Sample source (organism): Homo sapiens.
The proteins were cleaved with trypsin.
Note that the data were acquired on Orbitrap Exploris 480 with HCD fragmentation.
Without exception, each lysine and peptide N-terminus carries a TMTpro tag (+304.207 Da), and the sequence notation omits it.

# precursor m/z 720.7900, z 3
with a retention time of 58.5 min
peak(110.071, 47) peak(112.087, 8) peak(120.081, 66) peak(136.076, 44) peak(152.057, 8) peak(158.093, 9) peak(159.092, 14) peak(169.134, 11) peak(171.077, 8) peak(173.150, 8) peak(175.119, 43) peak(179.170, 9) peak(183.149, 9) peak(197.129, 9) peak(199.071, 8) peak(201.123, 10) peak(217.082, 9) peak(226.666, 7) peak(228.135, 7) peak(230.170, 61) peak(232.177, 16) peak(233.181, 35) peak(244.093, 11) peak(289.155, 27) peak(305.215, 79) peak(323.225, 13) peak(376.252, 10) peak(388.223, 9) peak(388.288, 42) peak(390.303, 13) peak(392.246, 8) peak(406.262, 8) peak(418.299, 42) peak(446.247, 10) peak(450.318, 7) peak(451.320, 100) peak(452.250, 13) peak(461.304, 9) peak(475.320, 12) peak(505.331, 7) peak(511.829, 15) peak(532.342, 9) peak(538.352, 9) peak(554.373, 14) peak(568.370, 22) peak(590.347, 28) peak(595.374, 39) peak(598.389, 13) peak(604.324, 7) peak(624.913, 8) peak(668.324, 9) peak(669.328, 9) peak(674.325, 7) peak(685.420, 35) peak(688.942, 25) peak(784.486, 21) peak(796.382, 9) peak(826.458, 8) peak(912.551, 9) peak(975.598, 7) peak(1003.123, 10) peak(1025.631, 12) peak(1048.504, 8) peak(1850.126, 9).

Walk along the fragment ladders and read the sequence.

For the precursor at m/z 720.7900 in charge state 3+, the neutral mass is 2159.348 Da.

The y ions, taken from the C-terminus, build up from water plus a proton (19.018):
y1 451.320: +432.302 = K(+304.21)
y2 598.389: +147.069 = F
y3 685.420: +87.031 = S
y4 784.486: +99.066 = V
y5 912.551: +128.065 = Q
y6 1025.631: +113.080 = L/I
End of the y ladder to MH+: 1134.72 = an unresolved gap

In the b series, reading runs from the N-terminus and begins at a proton (1.007):
b1 418.299: +417.292 = L/I with the terminal +304.21
b2 475.320: +57.021 = G
b3 590.347: +115.027 = D

The complement of y 1025.631 lies 545.38 from b 590.347: perhaps K(+304.21) + L/I (order unknown)

What the steps support is LGD[545.38 Da]LQVSFK; they leave the rest open. Any L could be I.

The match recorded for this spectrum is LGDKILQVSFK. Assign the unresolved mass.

K[+304.2071]I accounts for the 545.38 gap (calc. 545.386).
Whole peptide: calculated 2159.350 Da, measured 2159.348.

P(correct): 99%
Interpreted peaks: immonium F (120.081), whole tag (305.215), a1 (390.303), b1 (418.299), y1 (451.320), b2 (475.320), b4++ (511.829), b5++ (568.370), b3 (590.347), y2 (598.389), b6++ (624.913), y3 (685.420), b7++ (688.942), y4 (784.486), y5 (912.551), y6 (1025.631)